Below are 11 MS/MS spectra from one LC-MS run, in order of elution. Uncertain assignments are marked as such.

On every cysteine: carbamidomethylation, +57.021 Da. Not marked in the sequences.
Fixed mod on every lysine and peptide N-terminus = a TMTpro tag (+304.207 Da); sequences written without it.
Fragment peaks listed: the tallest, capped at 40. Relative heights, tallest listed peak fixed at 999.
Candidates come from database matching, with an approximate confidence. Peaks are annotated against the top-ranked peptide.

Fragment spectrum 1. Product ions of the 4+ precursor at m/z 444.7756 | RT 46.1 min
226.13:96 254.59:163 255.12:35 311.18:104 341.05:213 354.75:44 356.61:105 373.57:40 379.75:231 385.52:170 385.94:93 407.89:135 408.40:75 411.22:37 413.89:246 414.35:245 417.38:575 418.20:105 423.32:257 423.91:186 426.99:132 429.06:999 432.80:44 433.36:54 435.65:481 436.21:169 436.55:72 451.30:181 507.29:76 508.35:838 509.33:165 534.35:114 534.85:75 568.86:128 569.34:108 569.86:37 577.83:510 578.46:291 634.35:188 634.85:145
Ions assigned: 451.30 = y(1) +K; 508.35 = y(2) +G; 354.75 = y(4)²⁺ +SL; 534.35 = b(7)²⁺; 577.83 = b(8)²⁺ +S; 634.35 = b(9)²⁺ +L; 509.33 = y(2) isotope
Best match: RLPAHSTSLGK via the M+1 peak
Estimated probability: 60%

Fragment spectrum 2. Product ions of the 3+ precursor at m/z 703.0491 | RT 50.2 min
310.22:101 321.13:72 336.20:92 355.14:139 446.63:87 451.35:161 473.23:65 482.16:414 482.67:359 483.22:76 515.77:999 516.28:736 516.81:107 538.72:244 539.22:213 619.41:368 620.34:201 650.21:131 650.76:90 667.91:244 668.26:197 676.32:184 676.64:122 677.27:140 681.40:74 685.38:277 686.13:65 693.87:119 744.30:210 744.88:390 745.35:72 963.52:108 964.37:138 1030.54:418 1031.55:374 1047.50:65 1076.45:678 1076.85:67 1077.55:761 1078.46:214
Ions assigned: 451.35 = y(1) +K; 619.41 = y(3) +PA; 310.22 = y(3)²⁺; 676.32 = y(4) +G; 1030.54 = y(7) +PEQ; 515.77 = y(7)²⁺; 963.52 = b(7); 482.16 = b(7)²⁺; 1076.45 = b(8) +L; 538.72 = b(8)²⁺; 744.30 = b(12)²⁺; 473.23 = b(7)-H2O²⁺
Best match: TGEDGQALPEQGPAK via the M+1 peak
Estimated probability: 90%
Formula: C78[13C]14H150N20[15N]4O31 | Bonds covered: 5 of 14 | Taxon: Streptomyces formicae

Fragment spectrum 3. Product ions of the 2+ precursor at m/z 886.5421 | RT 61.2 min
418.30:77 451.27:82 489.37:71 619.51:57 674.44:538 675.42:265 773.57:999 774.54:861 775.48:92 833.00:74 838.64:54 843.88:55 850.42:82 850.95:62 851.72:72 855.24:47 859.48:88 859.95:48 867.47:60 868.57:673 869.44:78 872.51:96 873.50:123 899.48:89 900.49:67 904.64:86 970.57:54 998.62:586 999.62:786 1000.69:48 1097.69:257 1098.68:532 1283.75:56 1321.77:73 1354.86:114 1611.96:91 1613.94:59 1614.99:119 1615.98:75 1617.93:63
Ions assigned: 451.27 = y(1) +K; 619.51 = y(3) +PA; 773.57 = y(5) +PG; 872.51 = y(6) +V; 1097.69 = y(8) +PQ; 418.30 = b(1) +L; 489.37 = b(2) +A; 674.44 = b(4) +GQ; 899.48 = b(6) +PQ; 998.62 = b(7) +V; 970.57 = a(7); 675.42 = b(4) isotope
Best match: LAGQPQVPGPAK via the M+1 peak
Estimated probability: 98%
Formula: C68[13C]14H137N17[15N]4O21 | Bonds covered: 7 of 11 | Taxon: Streptomyces formicae

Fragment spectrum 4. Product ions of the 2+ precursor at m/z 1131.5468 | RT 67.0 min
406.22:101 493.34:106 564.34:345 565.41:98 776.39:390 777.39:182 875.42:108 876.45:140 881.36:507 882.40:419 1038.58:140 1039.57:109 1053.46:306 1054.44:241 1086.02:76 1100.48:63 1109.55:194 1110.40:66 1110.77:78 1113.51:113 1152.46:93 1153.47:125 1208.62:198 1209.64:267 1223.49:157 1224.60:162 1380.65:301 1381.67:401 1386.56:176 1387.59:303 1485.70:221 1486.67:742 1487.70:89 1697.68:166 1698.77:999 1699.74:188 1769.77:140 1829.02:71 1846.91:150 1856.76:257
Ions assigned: 881.36 = y(8); 1053.46 = y(10) +GD; 1152.46 = y(11) +V; 1223.49 = y(12) +A; 1386.56 = y(13) +Y; 1485.70 = y(14) +V; 1697.68 = y(16) +PD; 406.22 = b(1) +T; 493.34 = b(2) +S; 564.34 = b(3) +A; 776.39 = b(5) +PD; 875.42 = b(6) +V; 1038.58 = b(7) +Y; 1109.55 = b(8) +A; 1208.62 = b(9) +V; 1380.65 = b(11) +GD; 1698.77 = b(14) +CAS; 565.41 = b(3) isotope; 777.39 = b(5) isotope; 1039.57 = b(7) isotope; 1054.44 = y(10) isotope; 1110.40 = b(8) isotope; 1699.74 = b(14) isotope
Best match: TSAPDVYAVGDCASFPSGR via the M+1 peak
Estimated probability: 99%
Formula: C91[13C]7H150N24[15N]2O33S | Bonds covered: 10 of 18 | Taxon: Streptomyces formicae

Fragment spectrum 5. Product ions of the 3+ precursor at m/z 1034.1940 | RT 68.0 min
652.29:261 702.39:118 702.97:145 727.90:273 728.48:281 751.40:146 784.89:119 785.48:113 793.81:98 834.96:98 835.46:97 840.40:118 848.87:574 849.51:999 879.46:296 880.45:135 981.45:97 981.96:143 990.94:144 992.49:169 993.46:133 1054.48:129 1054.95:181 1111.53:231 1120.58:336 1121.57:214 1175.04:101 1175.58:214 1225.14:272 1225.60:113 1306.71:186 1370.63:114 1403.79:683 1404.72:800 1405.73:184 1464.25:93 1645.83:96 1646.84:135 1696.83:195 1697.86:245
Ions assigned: 652.29 = y(5); 751.40 = y(6) +V; 879.46 = y(7) +Q; 992.49 = y(8) +I; 1120.58 = y(9) +Q; 1306.71 = y(11) +SV; 1403.79 = y(12) +P; 702.39 = y(12)²⁺; 1645.83 = y(14) +NQ; 727.90 = b(10)²⁺; 784.89 = b(11)²⁺ +N; 1696.83 = b(12) +Q; 848.87 = b(12)²⁺; 990.94 = b(15)²⁺ +PSV; 1054.95 = b(16)²⁺ +Q; 1175.58 = b(18)²⁺ +IQ; 1225.14 = b(19)²⁺ +V; 1370.63 = b(21)²⁺ +YQ; 840.40 = b(12)-NH3²⁺ or b(12)-H2O²⁺; 981.45 = y(17)²⁺ or b(15)-H2O²⁺; 880.45 = y(7) isotope; 993.46 = y(8) isotope; 1121.57 = y(9) isotope; 1697.86 = b(12) isotope
Best match: RSEIFTTAEDNQPSVQIQVYQGER via the M+1 peak
Estimated probability: 50%
Runners-up: RSEIFTTAEDNQ(+0.98)PSVQIQVYQGER [25%]; RSEIFTTAEDN(+0.98)QPSVQIQVYQGER [20%]
The 1 Da shift has two readings: isotope or deamidation.
Taxon: Streptomyces formicae

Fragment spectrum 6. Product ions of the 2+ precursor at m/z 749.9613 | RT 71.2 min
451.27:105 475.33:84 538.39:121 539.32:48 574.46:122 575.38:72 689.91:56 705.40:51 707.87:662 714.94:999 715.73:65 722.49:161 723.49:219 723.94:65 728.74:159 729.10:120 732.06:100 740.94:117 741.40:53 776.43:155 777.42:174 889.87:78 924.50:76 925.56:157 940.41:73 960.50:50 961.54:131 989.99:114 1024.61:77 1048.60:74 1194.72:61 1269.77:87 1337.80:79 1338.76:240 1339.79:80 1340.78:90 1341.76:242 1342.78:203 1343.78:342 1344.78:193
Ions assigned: 451.27 = y(1) +K; 538.39 = y(2) +S; 722.49 = y(4) +AL; 924.50 = y(6) +SD; 475.33 = b(2) +GL; 574.46 = b(3) +V; 776.43 = b(5) +SD; 960.50 = b(7) +AL; 705.40 = y(4)-NH3; 539.32 = y(2) isotope
Best match: GLVSDALSK via the M+1 peak
Estimated probability: 80%

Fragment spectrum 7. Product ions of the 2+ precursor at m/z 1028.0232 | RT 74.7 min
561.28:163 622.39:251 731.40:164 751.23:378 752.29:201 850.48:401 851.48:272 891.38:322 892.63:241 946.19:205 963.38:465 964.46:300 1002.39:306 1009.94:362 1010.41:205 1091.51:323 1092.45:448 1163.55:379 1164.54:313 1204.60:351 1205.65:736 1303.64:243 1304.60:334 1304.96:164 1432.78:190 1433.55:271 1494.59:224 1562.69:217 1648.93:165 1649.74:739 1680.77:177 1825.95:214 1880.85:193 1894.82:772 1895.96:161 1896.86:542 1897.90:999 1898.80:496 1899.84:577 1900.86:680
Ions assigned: 561.28 = y(5); 731.40 = y(7) +GL; 891.38 = y(8) +C; 1091.51 = y(10) +AE; 1204.60 = y(11) +L; 1303.64 = y(12) +V; 1432.78 = y(13) +E; 1648.93 = y(15) +SE; 622.39 = b(3) +TSE; 751.23 = b(4) +E; 850.48 = b(5) +V; 963.38 = b(6) +L; 1163.55 = b(8) +AE; 752.29 = b(4) isotope; 851.48 = b(5) isotope; 964.46 = b(6) isotope; 1164.54 = b(8) isotope
Best match: TSEEVLAECGLGELSR via the M+1 peak
Estimated probability: 99%
Formula: C79[13C]7H145N21[15N]2O32S | Bonds covered: 8 of 15 | Taxon: Streptomyces formicae

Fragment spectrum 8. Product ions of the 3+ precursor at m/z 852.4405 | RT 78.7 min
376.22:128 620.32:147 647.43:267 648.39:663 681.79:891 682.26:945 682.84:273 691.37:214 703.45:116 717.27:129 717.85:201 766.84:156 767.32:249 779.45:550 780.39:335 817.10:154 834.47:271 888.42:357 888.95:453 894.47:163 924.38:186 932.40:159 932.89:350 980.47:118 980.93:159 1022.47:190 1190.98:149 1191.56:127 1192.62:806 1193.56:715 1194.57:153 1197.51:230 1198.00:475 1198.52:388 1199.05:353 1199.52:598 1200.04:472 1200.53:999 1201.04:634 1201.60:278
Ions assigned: 779.45 = y(7); 894.47 = y(8) +D; 1022.47 = y(9) +Q; 1192.62 = y(11) +AV; 932.89 = y(17)²⁺; 691.37 = b(4); 682.26 = b(10)²⁺; 717.85 = b(11)²⁺ +A; 767.32 = b(12)²⁺ +V; 888.42 = b(14)²⁺ +QD; 980.47 = b(16)²⁺ +AL; 1190.98 = b(20)²⁺; 780.39 = y(7) isotope; 1193.56 = y(11) isotope
Best match: TLGDREEAADAVQDALVSAYR via the M+1 peak
Estimated probability: 90%
Formula: C102[13C]7H177N29[15N]2O39 | Bonds covered: 8 of 20 | Taxon: Streptomyces formicae

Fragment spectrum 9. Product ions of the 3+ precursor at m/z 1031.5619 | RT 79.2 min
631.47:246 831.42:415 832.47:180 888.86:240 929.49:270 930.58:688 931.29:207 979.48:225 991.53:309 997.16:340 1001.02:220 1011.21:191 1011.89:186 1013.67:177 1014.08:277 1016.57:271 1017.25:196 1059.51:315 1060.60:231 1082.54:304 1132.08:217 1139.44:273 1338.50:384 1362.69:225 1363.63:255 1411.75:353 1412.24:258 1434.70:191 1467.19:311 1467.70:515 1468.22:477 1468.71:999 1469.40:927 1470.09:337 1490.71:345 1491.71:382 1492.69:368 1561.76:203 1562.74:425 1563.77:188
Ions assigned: 832.47 = y(5); 929.49 = y(6) +P; 1016.57 = y(7) +S; 1362.69 = y(10) +GCE; 1490.71 = y(12) +GA; 1561.76 = y(13) +A; 888.86 = y(15)²⁺ +TL; 1017.25 = y(18)²⁺ +GTV; 631.47 = b(3) +LNV; 831.42 = b(5) +AE; 930.58 = b(6) +V; 1059.51 = b(7) +E; 1082.54 = b(19)²⁺; 979.48 = y(17)-H2O²⁺; 1060.60 = b(7) isotope; 1491.71 = y(12) isotope
Best match: LNVAEVEGTVTLAGAGCESPAGKPR via the M+1 peak
Estimated probability: 90%
Formula: C120[13C]14H225N33[15N]4O43S | Bonds covered: 11 of 24 | Taxon: Streptomyces formicae

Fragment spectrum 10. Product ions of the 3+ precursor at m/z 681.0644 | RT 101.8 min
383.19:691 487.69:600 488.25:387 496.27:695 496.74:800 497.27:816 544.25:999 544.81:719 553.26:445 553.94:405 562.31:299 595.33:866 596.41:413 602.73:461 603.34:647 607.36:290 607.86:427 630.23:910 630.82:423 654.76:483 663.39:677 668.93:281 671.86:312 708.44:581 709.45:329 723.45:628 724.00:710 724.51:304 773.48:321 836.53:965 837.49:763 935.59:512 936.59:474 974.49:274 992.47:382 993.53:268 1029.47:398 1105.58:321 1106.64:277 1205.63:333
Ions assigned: 383.19 = y(3) +AHR; 496.27 = y(4) +L; 595.33 = y(5) +V; 708.44 = y(6) +L; 836.53 = y(7) +Q; 935.59 = y(8) +V; 562.31 = b(2) +QE; 992.47 = b(6); 1105.58 = b(7) +L; 553.26 = b(7)²⁺; 603.34 = b(8)²⁺ +V; 723.45 = b(10)²⁺ +QL; 974.49 = b(6)-H2O; 544.25 = b(2)-H2O or b(7)-H2O²⁺; 596.41 = y(5) isotope; 709.45 = y(6) isotope; 993.53 = b(6) isotope; 1106.64 = b(7) isotope
Best match: QELTDTLVQLVLAHR via the M+1 peak
Estimated probability: 99%
Formula: C84[13C]7H155N23[15N]2O27 | Bonds covered: 8 of 14 | Taxon: Streptomyces formicae

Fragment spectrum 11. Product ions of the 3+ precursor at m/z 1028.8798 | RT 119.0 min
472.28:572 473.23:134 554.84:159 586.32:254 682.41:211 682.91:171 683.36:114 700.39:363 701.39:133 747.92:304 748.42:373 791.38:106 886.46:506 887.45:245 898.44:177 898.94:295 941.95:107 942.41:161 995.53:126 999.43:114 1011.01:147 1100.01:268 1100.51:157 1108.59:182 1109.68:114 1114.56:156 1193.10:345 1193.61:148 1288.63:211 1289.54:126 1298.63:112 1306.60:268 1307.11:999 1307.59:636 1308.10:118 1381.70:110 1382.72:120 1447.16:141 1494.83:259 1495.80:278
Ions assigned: 472.28 = y(4); 586.32 = y(5) +N; 700.39 = y(6) +N; 886.46 = y(7) +W; 999.43 = y(8) +I; 1114.56 = y(9) +D; 1288.63 = y(11) +SS; 995.53 = b(6); 1108.59 = b(7) +L; 554.84 = b(7)²⁺; 1381.70 = b(10) +SSV; 1494.83 = b(11) +I; 747.92 = b(11)²⁺; 791.38 = b(12)²⁺ +S; 898.94 = b(14)²⁺ +DV; 942.41 = b(15)²⁺ +S; 1100.01 = b(18)²⁺ +SDI; 1193.10 = b(19)²⁺ +W; 1307.11 = b(21)²⁺ +NN; 473.23 = y(4) isotope; 701.39 = y(6) isotope; 887.45 = y(7) isotope; 1109.68 = b(7) isotope; 1289.54 = y(11) isotope; 1495.80 = b(11) isotope
Best match: DTLFTLLSSVISDVSSDIWNNPSIR via the M+1 peak
Estimated probability: 90%
Formula: C131[13C]7H220N32[15N]2O45 | Bonds covered: 13 of 24 | Taxon: Streptomyces formicae

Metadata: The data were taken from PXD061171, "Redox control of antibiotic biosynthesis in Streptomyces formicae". Taxon: Streptomyces formicae. Sample details: material: whole-cell biomass; medium: SFM agar; time: 5 days growth. Protein cleavage by trypsin. Fragmentation by CID; spectra measured on Orbitrap Eclipse. Expect fragment mass errors of up to 0.5 m/z.